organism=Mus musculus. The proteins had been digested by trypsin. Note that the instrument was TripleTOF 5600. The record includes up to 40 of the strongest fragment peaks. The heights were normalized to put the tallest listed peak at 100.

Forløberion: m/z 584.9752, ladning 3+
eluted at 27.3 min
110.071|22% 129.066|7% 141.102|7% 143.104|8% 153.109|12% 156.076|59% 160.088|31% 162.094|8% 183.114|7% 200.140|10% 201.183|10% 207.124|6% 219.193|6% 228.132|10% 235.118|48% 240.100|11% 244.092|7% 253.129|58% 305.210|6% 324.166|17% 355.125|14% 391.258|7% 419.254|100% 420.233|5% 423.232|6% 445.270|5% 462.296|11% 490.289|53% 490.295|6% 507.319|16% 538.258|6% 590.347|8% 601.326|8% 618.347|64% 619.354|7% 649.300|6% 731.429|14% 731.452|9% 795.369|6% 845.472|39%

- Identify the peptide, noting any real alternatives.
  (+304.21)-NAQLNIEQDVAPH (very high, 99%)

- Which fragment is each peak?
  imm(H) 110.071
y1+ 156.076
internal-LN-CO 200.140
internal-LN 228.132
y2-H2O+ 235.118
internal-QD 244.092
y2+ 253.129
tag ion 305.210
y3+ 324.166
a1+ 391.258
b1+ 419.254
y4+ 423.232
a2+ 462.296
b2+ 490.295
y5+ 538.258
a3+ 590.347
b3-NH3+ 601.326
b3+ 618.347
b3+ iso1 619.354
y6-NH3+ 649.300
b4+ 731.429
y7+ 795.369
b5+ 845.472